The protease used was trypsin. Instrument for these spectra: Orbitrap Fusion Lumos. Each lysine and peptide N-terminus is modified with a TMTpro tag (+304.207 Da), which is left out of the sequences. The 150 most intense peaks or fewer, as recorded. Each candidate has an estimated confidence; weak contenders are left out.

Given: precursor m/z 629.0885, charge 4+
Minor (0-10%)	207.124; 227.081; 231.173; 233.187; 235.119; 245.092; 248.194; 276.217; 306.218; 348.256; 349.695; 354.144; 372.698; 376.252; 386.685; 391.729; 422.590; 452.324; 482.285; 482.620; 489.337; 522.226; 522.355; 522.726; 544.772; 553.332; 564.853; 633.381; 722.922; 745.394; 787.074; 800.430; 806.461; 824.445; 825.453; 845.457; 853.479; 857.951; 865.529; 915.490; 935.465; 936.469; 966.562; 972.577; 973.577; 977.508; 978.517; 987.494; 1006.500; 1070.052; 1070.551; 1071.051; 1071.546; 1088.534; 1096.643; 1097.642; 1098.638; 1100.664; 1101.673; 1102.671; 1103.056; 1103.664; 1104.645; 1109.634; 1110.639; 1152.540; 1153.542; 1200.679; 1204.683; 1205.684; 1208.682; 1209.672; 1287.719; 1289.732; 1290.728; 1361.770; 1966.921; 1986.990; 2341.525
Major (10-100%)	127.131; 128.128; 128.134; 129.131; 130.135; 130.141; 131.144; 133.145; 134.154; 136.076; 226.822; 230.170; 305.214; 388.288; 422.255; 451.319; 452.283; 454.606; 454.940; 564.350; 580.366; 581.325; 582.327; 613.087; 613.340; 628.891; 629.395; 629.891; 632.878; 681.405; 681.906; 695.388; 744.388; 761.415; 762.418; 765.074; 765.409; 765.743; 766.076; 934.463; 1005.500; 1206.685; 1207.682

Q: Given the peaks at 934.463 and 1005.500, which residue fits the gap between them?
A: The gap equals 71.037 and corresponds to alanine (A), which has a residue mass of 71.037.

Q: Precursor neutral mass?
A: Result 2512.325 Da; calc: (m/z − 1.00728) × 4.

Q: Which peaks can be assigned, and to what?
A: reporter (127.131) | reporter (128.128) | reporter (128.134) | reporter (129.131) | reporter (130.135) | reporter (130.141) | reporter (131.144) | reporter (133.145) | reporter (134.154) | imm. Y (136.076) | internal PH-CO (207.124) | internal PH (235.119) | cleaved tag (305.214) | cleaved tag isotope (306.218) | internal YW[Trp->Kynurenin] (354.144) | y5^3 (422.255) | y5^3 isotope (422.590) | y1 (451.319) | b1 (452.283) | y1 isotope (452.324) | y6^3 (454.606) | y6^3 isotope (454.940) | a2 (553.332) | y4^2 (564.350) | y4^2 isotope (564.853) | y2 (580.366) | b2 (581.325) | b2 isotope (582.327) | prec-CH4SO^4 (613.087) | prec-CH4SO^4 isotope (613.340) | y5^2 (632.878) | y5^2 isotope (633.381) | y6^2 (681.405) | y6^2 isotope (681.906) | y3 (695.388) | b3 (744.388) | b3 isotope (745.394) | b4 (934.463) | b4 isotope (935.465) | b4 2nd isotope (936.469) | a5 (977.508) | a5 isotope (978.517) | b5-H2O (987.494) | b5 (1005.500) | b5 isotope (1006.500) | b6-CH4SO (1088.534) | b6 (1152.540) | b6 isotope (1153.542)

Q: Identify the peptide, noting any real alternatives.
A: FEYW[Trp->Kynurenin]AM[Oxidation]PHKDEK
Probability: 0.90

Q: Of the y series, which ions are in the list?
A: y1, y2, y3, y4, y5 and y6.

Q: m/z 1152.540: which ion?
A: What appears at m/z 1152.540 is b6, namely the first 6 residues (FEYWAM), charge 1+.